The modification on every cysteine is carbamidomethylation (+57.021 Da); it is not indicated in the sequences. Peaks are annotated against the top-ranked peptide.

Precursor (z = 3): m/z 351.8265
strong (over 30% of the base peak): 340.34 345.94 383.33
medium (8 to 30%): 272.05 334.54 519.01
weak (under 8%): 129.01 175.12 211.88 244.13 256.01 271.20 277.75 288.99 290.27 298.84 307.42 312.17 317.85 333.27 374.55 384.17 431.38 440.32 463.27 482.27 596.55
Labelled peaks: y2 +HR (312.17); y4²⁺ +NQ (277.75); y5²⁺ +N (334.54); y6²⁺ +P (383.33); y6³⁺ (256.01); b2 +QC (288.99); b2-H2O (271.20); b2-NH3 (272.05); b4-H2O (482.27); b5-H2O²⁺ (298.84); b7-H2O²⁺ (431.38); precursor-H2O³⁺ (345.94)
Call: QCPNNQHR
How sure: very strong
Chemical formula: C40H64N18O14S
Calculated monoisotopic mass: 1052.4570 Da
Precursor mass error: +0.6 ppm
Backbone bonds with an ion: 4 of 7
Neutral mass: 1052.458 Da
Termini: one end was not made by the enzyme
Order not fixed by the main ion series: Q1-C2, N5-Q6, H7-R8

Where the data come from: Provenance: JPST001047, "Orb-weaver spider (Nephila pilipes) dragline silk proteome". In terms of species, the sample is from Nephila pilipes. Sample details: material: dragline silk. Proteolysis: trypsin. Instrument used: LTQ Orbitrap. MS2 resolution: low (0.5 m/z tolerance).